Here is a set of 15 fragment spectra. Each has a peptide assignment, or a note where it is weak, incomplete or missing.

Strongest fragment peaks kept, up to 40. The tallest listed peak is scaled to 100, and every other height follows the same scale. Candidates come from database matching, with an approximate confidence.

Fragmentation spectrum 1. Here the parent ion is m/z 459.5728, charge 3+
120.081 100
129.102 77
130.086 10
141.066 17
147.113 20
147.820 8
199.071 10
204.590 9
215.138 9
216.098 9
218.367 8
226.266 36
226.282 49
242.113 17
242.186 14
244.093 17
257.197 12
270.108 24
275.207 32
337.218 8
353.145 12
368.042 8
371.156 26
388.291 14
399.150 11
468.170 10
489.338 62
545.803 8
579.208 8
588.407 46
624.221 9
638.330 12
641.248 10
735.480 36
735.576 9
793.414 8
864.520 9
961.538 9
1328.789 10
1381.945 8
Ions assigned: {"imm(F)": 120.08, "y1-H2O": 129.10, "y4": 489.34, "y5": 588.41, "y6": 735.48, "y2": 275.21, "a4": 371.16, "b3": 270.11, "y1": 147.11, "a3": 242.11, "int EN": 244.09, "int IK": 242.19, "y3": 388.29, "y2-H2O": 257.20, "y11²⁺": 638.33, "b4": 399.15, "y1-NH3": 130.09, "b2": 199.07, "y8-NH3": 961.54, "int TI": 215.14, "b6-H2O": 624.22, "int EN-CO": 216.10, "y7": 864.52}
ID: TN[-17.0265]AENEFVTIKK (0.35); else TNAEN[-17.0265]EFVTIKK (0.35)
Positional isomers that this scan does not fully resolve.

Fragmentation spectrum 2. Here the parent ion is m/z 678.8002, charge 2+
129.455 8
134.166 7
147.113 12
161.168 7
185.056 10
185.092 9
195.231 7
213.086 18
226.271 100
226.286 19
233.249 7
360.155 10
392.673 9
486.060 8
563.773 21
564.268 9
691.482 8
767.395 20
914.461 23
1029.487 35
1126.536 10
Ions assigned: {"y8": 1029.49, "y7": 914.46, "y9²⁺": 563.77, "y6": 767.40, "y1": 147.11, "y9": 1126.54, "int PDF": 360.16}
ID: DDPDFTW[+3.9949]ETVK (0.85)
Modified residues: oxidation to kynurenine on W7
Formula: C60H85N13O23
Precursor error: -1.7 ppm
Bonds covered: 5 of 10
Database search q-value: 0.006
Stretches of unproven order: T6-V10

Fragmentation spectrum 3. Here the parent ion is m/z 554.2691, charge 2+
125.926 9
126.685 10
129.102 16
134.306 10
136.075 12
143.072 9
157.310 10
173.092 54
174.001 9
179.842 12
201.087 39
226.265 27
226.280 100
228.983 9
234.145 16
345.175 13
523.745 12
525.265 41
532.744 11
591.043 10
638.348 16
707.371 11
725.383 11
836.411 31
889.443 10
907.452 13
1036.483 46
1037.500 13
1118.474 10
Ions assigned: {"a2": 173.09, "y9": 1036.48, "y4": 525.27, "b2": 201.09, "y7": 836.41, "y5": 638.35, "y1-H2O": 129.10, "y2": 234.15, "y3-NH3": 345.18, "y8": 907.45, "imm(Y)": 136.08, "y6-H2O": 707.37, "y6": 725.38, "y8-H2O": 889.44}
ID: AEAE[-18.0106]SLYQSK (0.50); else AEAES[-18.0106]LYQSK (0.40)
Positional isomers that this scan does not fully resolve.

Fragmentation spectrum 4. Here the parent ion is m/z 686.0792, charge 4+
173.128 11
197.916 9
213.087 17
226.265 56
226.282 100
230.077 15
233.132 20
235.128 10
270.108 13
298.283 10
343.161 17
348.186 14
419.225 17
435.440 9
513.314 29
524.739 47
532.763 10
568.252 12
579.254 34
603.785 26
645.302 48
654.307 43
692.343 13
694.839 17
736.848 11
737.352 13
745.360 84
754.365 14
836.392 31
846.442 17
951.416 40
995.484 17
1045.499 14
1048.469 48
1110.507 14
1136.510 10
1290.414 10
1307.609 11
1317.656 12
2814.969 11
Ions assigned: {"b14-H2O²⁺": 745.36, "b12-H2O²⁺": 645.30, "y11": 1048.47, "y11²⁺": 524.74, "b12²⁺": 654.31, "y10": 951.42, "y6": 579.25, "y9": 836.39, "b11²⁺": 603.79, "int PD": 213.09, "b13-H2O²⁺": 694.84, "b3": 343.16, "y5": 419.23, "b2": 230.08, "b14²⁺": 754.37, "y4": 348.19, "y7": 692.34, "int PDG": 270.11, "y12²⁺": 568.25, "b12": 1307.61}
ID: NN[+0.9840]LVGHHGYVNTVTVSPDGSLC[+57.0215]ASGGK (0.55); else N[+0.9840]NLVGHHGYVNTVTVSPDGSLC[+57.0215]ASGGK (0.40)
Positional isomers that this scan does not fully resolve.

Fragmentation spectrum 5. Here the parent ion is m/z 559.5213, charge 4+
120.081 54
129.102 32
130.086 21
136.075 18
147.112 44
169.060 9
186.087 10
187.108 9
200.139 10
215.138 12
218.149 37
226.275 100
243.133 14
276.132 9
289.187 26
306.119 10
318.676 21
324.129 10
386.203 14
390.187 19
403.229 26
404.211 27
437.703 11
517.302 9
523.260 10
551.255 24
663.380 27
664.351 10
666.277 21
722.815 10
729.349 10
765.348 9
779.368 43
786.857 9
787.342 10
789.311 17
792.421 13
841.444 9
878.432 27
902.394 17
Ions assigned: {"imm(F)": 120.08, "y1": 147.11, "b7": 779.37, "y2": 218.15, "y1-H2O": 129.10, "b8": 878.43, "y6": 663.38, "y4": 403.23, "y3": 289.19, "b5": 551.26, "y1-NH3": 130.09, "b7²⁺": 390.19, "y4-NH3": 386.20, "int LE": 243.13, "int LE-CO": 215.14, "y2-H2O": 200.14, "int GEH": 324.13, "a5": 523.26, "int GEH-H2O": 306.12, "int NA": 186.09, "b13²⁺": 722.82, "b5²⁺": 276.13}
ID: LGEHNIDVLEGNEQFINAAK plus an aluminium ion in place of three protons (+23.958 Da), site not determined (0.90)

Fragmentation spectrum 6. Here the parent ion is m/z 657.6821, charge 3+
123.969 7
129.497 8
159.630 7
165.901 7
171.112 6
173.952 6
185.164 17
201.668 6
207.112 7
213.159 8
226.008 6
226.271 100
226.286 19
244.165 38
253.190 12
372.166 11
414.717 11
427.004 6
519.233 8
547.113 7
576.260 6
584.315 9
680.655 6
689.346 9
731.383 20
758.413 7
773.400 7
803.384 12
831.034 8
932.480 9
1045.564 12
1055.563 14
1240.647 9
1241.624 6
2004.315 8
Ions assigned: {"b6": 731.38, "a2": 185.16, "b9": 1055.56, "y7": 803.38, "int YAH": 372.17, "b7²⁺": 414.72, "y11": 1240.65, "y6": 689.35, "b5": 584.32, "b2": 213.16, "int YAHF": 519.23, "y5": 576.26}
ID: LVYAHFPININIEN[+0.9840]QGK (0.75); else LVYAHFPININIENQ[+0.9840]GK (0.20)
Positional isomers that this scan does not fully resolve.

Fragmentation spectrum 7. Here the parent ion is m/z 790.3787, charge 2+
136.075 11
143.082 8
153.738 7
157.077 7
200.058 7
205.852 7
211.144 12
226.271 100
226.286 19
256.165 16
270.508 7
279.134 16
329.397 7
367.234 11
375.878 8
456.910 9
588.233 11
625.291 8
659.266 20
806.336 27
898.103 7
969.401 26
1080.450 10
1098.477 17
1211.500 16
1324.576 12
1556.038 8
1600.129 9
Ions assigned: {"y6": 806.34, "y7": 969.40, "y5": 659.27, "y9": 1211.50, "b3": 256.17, "y10": 1324.58, "imm(Y)": 136.08, "y4": 588.23, "b2": 143.08}
ID: AALLNQYFADM[+31.9898]YK (0.90)
Modified residues: dioxidation on M11
Formula: C72H106N16O22S
Precursor error: +2.5 ppm
Bonds covered: 7 of 12
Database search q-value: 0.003
Stretches of unproven order: N5-Q6, D10-K13

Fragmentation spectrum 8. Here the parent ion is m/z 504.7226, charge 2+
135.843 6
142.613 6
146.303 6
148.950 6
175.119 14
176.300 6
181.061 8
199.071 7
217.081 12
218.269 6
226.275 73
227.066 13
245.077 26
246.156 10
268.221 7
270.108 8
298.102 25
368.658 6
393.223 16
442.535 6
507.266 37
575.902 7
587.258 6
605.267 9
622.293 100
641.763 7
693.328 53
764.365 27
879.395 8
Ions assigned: {"y5": 622.29, "y6": 693.33, "y4": 507.27, "y7": 764.37, "b2": 245.08, "b3-H2O": 298.10, "y3": 393.22, "y1": 175.12, "b2-H2O": 227.07, "a2": 217.08, "y2": 246.16, "y5-NH3": 605.27, "y8": 879.40}
ID: EDAAN[+0.9840]NFAR (0.95)
Modified residues: deamidation on N5
Formula: C41H61N13O17
Precursor error: -0.2 ppm
Bonds covered: 8 of 8
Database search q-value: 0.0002
Stretches of unproven order: none

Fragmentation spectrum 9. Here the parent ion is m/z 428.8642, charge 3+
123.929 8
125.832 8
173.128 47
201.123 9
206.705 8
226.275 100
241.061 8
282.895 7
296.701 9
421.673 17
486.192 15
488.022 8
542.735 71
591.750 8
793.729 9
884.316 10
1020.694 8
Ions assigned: {"y12²⁺": 542.74, "a2": 173.13, "y10²⁺": 421.67, "y11²⁺": 486.19, "b2": 201.12}
ID: SLLEGEGSSGGGGR with a sodium ion in place of a proton (+21.982 Da) (unlocalised) (0.40)

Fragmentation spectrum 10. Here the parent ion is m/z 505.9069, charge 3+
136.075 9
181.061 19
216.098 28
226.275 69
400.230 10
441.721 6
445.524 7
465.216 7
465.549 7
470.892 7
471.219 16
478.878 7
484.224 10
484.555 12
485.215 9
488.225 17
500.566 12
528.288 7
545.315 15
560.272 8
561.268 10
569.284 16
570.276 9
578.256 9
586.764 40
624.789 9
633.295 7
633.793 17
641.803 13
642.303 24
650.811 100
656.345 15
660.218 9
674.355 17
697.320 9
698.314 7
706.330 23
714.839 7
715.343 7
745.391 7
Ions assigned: {"y10²⁺": 650.81, "b2": 216.10, "y10-NH3²⁺": 642.30, "y11-NH3²⁺": 706.33, "y5": 674.36, "y9²⁺": 569.28, "y5-H2O": 656.35, "y4": 545.32, "y10-H2O²⁺": 641.80, "y3-NH3": 400.23, "imm(Y)": 136.08, "y9-H2O²⁺": 560.27, "y11²⁺ M+1": 715.34, "y11²⁺": 714.84, "y6": 745.39, "y4-NH3": 528.29}
ID: SQYEQLAEQNRK, carrying a sodium ion in place of a proton (+21.982 Da) at an undetermined site (0.90)

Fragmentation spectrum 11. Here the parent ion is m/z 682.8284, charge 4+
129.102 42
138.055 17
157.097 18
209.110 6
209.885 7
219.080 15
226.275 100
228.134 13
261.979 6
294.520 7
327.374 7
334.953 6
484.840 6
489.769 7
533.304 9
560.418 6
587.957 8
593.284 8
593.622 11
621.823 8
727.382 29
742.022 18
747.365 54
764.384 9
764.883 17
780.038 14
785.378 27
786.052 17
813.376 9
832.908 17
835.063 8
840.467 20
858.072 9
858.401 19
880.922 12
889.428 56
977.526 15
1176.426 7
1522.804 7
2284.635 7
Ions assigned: {"y17²⁺": 889.43, "y21³⁺": 747.37, "a2": 129.10, "y7": 727.38, "y22³⁺": 785.38, "y8": 840.47, "y24³⁺ M+1": 858.40, "b2": 157.10, "y15²⁺ M+1": 764.88, "y16²⁺": 832.91, "y9": 977.53, "int AM[+15.9949]": 219.08, "b3": 228.13, "y17-NH3²⁺": 880.92, "y17³⁺ M+1": 593.62, "y5": 533.30, "y15²⁺": 764.38, "y24³⁺": 858.07, "y11²⁺": 621.82, "y17³⁺": 593.28}
ID: GVAM[+15.9949]NPVEHP[+15.9949]HGGGNHQHIGHASTVR (0.30)

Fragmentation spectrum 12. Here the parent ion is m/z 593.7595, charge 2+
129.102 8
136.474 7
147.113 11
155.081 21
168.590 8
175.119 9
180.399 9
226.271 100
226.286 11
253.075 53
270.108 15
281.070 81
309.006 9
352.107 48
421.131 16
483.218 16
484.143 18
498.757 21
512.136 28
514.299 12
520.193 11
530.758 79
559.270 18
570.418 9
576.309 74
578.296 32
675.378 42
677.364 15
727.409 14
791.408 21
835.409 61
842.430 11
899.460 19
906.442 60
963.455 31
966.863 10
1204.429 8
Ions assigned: {"b2": 281.07, "y6": 576.31, "y8": 835.41, "y9": 906.44, "a2": 253.08, "b3": 352.11, "y7": 675.38, "b4": 512.14, "a4": 484.14, "y1": 175.12}
ID: C[+39.9949]HAC[+57.0215]VGGTSVR (0.75)

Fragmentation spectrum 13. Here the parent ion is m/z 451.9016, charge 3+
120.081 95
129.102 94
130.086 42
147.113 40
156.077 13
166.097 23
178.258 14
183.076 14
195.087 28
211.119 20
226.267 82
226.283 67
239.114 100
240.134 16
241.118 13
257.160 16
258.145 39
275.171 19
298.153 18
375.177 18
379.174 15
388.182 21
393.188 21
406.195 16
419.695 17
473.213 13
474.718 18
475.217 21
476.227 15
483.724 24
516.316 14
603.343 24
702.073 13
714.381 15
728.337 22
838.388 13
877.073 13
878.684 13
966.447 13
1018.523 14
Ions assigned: {"b2": 239.11, "imm(F)": 120.08, "y1-H2O": 129.10, "y1-NH3": 130.09, "y1": 147.11, "y2-NH3": 258.15, "b9²⁺": 483.72, "b4": 393.19, "b9-NH3²⁺": 475.22, "a2": 211.12, "y2": 275.17, "b4-H2O": 375.18, "b9-H2O²⁺": 474.72, "b8²⁺": 419.70, "y2-H2O": 257.16, "y6-NH3": 714.38, "b5": 476.23, "y9": 1018.52, "y4": 516.32, "b8": 838.39, "b9": 966.45}
ID: HTPGT[-18.0106]FTNQIQK (0.70); else HTPGTFT[-18.0106]NQIQK (0.20)
Positional isomers that this scan does not fully resolve.

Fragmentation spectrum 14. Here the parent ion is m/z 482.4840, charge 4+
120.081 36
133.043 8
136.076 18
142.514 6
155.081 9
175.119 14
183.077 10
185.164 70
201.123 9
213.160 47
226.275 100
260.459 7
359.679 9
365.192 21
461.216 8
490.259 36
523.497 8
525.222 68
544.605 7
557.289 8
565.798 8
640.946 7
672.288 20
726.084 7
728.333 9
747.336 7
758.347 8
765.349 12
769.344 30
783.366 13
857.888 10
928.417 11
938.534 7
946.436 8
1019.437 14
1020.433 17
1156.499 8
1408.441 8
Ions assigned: {"a2": 185.16, "y3": 525.22, "b2": 213.16, "imm(F)": 120.08, "y5": 769.34, "y2": 365.19, "y4": 672.29, "imm(Y)": 136.08, "y7 M+1": 1020.43, "y1": 175.12, "y7": 1019.44, "y14²⁺": 857.89, "int SL": 201.12, "b6": 557.29, "y8": 1156.50, "imm(C(cam))": 133.04}
ID: LVEAGSLTHSYPFC[+57.0215]W[+3.9949]R (0.90)
Modified residues: carbamidomethylation on C14 and oxidation to kynurenine on W15
Formula: C87H127N23O25S
Precursor error: -1.3 ppm
Bonds covered: 9 of 15
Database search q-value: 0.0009
Stretches of unproven order: L1-V2, E3-S6, L7-T8, S10-Y11

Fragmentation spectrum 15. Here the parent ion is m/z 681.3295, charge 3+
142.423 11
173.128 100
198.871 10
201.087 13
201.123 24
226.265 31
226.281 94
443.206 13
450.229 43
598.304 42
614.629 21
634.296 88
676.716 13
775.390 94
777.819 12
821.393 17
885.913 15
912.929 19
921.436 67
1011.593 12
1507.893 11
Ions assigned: {"a2": 173.13, "y7": 775.39, "y17²⁺": 921.44, "y4": 450.23, "b2": 201.12, "y15²⁺": 821.39, "y16²⁺": 885.91, "int AE": 201.09}
ID: SIAELGIYPAVDPLDSTSR plus a calcium ion in place of two protons (+37.947 Da), site not determined (0.40)

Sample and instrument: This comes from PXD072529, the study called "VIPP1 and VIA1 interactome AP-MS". Organisms in this study: Synechocystis sp. PCC 6803 and Chlamydomonas reinhardtii. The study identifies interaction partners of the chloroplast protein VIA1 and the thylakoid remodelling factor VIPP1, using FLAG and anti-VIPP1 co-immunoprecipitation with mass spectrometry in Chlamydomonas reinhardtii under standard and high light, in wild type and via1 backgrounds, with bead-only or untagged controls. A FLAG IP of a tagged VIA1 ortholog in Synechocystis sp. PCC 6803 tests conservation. Recorded for this sample: extract: co-immunoprecipitation eluate, in-gel trypsin digest. The digestion used trypsin. Precursor fragmentation: HCD.